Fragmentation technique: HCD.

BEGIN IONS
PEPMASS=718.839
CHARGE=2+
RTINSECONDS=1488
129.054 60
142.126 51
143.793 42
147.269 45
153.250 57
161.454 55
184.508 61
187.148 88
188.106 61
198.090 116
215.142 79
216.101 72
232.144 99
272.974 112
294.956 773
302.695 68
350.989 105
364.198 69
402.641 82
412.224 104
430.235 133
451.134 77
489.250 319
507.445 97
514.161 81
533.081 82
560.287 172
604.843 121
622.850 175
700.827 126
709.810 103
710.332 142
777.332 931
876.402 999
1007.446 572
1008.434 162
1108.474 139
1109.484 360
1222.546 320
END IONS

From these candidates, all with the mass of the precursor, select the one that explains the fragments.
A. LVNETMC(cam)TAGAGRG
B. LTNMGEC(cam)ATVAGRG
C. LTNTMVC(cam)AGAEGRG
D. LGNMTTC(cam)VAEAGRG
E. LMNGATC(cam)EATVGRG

C - LTNTMVC(cam)AGAEGRG. Matched b and y ions by option: 1 for A, 4 for B, 9 for C, 3 for D and 1 for E.

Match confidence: 0.98
Annotated peaks:
  876.402 y9
  777.332 y8
  1007.446 y10
  1222.546 y12
  489.250 y5
  710.332 prec-NH3++
  1108.474 y11
  430.235 b4
  198.090 internal-TN-H2O
  412.224 b4-H2O
  232.144 y2
  187.148 a2
  215.142 b2
  216.101 internal-TN
  188.106 internal-TN-CO